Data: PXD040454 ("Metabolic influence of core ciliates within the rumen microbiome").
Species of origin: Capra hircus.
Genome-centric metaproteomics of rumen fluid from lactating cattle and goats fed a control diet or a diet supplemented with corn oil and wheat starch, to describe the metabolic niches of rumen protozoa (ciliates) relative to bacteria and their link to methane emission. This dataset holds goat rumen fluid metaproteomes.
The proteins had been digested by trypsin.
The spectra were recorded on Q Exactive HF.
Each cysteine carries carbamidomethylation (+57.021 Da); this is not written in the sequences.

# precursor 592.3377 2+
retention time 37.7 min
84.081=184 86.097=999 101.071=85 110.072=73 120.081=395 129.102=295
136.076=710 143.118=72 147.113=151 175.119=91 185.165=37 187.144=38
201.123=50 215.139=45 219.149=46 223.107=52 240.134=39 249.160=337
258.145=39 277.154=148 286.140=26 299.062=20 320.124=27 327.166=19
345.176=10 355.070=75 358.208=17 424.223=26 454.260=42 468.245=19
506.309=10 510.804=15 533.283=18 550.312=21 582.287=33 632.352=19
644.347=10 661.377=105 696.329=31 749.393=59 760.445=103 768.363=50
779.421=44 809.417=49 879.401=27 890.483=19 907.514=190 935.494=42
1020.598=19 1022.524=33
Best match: YLFVFRPNK
Reliability: high, 99%
Lower-ranked matches: none
Modifications: none; Precursor error: +5.0 ppm; Measured neutral mass: 1182.661 Da; Stretches of unproven order: F5-R6, P7-N8
Ion assignments: 147.113 [y1]; 358.208 [y3]; 661.377 [y5]; 760.445 [y6]; 907.514 [y7]; 454.260 [y7 2+]; 1020.598 [y8]; 510.804 [y8 2+]; 277.154 [b2]; 424.223 [b3]; 129.102 [y1-H2O]; 644.347 [y5-NH3]; 890.483 [y7-NH3]; 249.160 [a2]; 550.312 [internal-FVFR]; 84.081 [imm K-NH3]; 86.097 [imm L/I]; 120.081 [imm F]; 136.076 [imm Y]